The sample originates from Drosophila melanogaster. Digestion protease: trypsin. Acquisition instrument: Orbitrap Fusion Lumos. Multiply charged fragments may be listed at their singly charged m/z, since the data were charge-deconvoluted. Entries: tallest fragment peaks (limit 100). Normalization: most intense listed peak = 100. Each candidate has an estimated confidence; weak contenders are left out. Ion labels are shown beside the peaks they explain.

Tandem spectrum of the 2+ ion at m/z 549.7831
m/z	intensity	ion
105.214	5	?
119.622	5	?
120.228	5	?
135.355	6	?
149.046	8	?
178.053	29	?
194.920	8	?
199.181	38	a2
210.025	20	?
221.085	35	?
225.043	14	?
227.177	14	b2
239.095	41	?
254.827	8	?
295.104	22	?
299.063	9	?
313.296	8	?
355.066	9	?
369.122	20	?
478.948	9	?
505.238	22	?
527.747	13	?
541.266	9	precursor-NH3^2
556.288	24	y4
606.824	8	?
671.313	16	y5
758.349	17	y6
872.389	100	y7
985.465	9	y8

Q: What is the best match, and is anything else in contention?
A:
  LLNSDYAFR [very high, 99%]

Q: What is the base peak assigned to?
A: m/z 872.389 represents y7, namely the last 7 residues (NSDYAFR), charge 1+.

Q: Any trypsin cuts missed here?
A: None present.

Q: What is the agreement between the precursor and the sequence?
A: Error in ppm: +1.0 (calculated m/z 549.7826).

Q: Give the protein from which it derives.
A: GH21273p (BEST:LD29996, Q9VNA3), residues 35 to 43.